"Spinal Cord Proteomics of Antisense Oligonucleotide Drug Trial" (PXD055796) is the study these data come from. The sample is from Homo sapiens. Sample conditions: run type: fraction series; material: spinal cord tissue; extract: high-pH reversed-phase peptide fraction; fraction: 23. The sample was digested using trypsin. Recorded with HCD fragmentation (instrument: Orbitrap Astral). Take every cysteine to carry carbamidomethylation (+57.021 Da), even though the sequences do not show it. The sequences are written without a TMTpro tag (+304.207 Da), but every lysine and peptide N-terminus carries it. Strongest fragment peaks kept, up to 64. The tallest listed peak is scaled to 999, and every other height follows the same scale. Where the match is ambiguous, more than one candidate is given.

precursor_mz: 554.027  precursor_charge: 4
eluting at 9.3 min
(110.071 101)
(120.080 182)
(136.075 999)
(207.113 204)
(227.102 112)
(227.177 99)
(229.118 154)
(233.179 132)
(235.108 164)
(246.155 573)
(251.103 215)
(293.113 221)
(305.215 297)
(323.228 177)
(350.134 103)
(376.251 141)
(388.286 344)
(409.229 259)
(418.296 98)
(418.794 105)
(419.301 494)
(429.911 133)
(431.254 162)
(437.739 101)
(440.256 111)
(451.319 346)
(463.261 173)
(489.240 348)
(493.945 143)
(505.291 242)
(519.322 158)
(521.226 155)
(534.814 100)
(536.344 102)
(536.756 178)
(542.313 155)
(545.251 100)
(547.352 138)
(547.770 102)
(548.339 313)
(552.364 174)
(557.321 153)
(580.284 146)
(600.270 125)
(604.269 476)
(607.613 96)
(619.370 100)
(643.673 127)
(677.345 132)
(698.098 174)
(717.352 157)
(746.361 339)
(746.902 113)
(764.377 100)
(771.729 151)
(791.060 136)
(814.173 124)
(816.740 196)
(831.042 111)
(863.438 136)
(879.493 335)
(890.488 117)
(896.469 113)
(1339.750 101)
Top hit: AEDGSVIDYELIDQDAR [very strong]
Monoisotopic mass: 2212.0820 Da | Explained intensity: 33% | Bonds covered: 9 of 16 | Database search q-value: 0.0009 | Observed mass: 2212.079 Da
Marked peaks: 136.075: imm Y, 246.155: y2, 305.215: whole tag, 376.251: b1, 489.240: y4, 505.291: b2, 521.226: int IDYE, 604.269: y5, 677.345: b4, 717.352: y6, 746.361: b5-H2O, 764.377: b5, 863.438: b6